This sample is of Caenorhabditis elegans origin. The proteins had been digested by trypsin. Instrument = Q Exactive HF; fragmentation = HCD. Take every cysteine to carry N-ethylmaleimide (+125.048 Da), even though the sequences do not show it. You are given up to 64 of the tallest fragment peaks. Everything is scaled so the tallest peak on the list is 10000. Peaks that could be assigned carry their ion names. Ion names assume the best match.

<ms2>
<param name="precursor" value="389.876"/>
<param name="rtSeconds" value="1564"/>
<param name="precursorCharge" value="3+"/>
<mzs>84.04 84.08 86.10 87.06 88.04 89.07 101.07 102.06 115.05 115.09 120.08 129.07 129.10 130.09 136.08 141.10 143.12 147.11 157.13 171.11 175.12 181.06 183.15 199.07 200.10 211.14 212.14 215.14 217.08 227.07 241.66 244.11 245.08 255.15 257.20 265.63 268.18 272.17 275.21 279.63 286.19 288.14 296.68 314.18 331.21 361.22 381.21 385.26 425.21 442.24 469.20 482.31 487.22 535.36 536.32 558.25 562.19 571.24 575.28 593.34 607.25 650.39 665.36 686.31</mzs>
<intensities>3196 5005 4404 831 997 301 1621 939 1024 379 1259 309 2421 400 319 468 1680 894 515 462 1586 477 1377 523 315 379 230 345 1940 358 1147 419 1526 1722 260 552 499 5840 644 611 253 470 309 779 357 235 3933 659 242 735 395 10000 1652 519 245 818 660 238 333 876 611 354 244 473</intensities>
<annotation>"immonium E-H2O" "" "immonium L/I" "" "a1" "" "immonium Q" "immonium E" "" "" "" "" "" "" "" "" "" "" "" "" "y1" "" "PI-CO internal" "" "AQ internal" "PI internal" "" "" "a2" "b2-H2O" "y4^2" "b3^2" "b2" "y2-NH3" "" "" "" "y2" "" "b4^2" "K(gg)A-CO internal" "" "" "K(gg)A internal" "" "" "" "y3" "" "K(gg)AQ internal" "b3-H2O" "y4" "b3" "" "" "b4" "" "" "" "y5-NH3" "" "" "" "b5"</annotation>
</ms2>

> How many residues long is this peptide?
9 residues long.

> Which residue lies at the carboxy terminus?
That is arginine (R).

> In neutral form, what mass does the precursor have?
First m/z − 1.00728, then × 3: 1166.606 Da.

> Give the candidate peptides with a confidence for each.
  DEK(gg)AQPIPR (confidence 0.99)